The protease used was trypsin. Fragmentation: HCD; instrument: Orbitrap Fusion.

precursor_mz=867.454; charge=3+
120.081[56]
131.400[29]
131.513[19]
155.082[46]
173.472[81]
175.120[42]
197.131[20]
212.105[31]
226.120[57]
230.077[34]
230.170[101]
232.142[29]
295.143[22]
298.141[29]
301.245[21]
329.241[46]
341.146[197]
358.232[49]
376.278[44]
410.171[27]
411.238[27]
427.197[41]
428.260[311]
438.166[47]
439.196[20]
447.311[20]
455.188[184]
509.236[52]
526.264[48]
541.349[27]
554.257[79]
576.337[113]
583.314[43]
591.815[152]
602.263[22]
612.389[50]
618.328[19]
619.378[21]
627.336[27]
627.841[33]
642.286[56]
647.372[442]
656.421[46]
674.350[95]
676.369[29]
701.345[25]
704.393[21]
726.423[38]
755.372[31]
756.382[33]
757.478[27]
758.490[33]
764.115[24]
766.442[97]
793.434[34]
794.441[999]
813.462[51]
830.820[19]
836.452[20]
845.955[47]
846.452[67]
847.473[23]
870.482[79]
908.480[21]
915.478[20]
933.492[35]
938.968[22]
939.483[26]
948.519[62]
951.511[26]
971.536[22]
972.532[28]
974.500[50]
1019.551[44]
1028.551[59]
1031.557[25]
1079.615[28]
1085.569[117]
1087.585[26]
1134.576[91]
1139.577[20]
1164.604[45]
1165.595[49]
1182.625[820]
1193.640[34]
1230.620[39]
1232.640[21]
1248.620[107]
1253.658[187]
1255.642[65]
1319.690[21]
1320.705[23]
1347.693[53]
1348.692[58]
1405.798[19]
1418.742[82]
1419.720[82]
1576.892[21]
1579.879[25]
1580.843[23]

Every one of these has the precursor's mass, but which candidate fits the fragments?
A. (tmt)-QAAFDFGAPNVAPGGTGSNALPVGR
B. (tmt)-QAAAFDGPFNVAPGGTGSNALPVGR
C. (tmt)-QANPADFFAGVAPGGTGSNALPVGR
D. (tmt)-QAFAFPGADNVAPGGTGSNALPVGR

Select D ((tmt)-QAFAFPGADNVAPGGTGSNALPVGR).

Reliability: 99%
Peak labels: 175.12 (y1) | 232.14 (y2) | 428.26 (y4) | 541.35 (y5) | 612.39 (y6) | 726.42 (y7) | 813.46 (y8) | 870.48 (y9) | 971.54 (y10) | 1028.55 (y11) | 1085.57 (y12) | 1182.63 (y13) | 591.82 (y13(2+)) | 1253.66 (y14) | 627.34 (y14(2+)) | 358.23 (b1) | 576.34 (b3) | 647.37 (b4) | 794.44 (b5) | 948.52 (b7) | 1019.55 (b8) | 1134.58 (b9) | 1248.62 (b10) | 1347.69 (b11) | 1418.74 (b12) | 411.24 (y4-17) | 1164.60 (y13-18) | 1165.60 (y13-17) | 618.33 (y14-18(2+)) | 1230.62 (b10-18) | 619.38 (a4) | 766.44 (a5) | 1319.69 (a11) | 155.08 (int PG) | 197.13 (int PV) | 212.11 (int PGG) | 226.12 (int PGA) | 230.08 (int DN) | 341.15 (int PGAD) | 455.19 (int PGADN) | 554.26 (int PGADNV) | 120.08 (imm F) | 230.17 (intact tag) | 627.84 (y14(2+) 13C) | 1320.71 (a11 13C) | 1348.69 (b11 13C)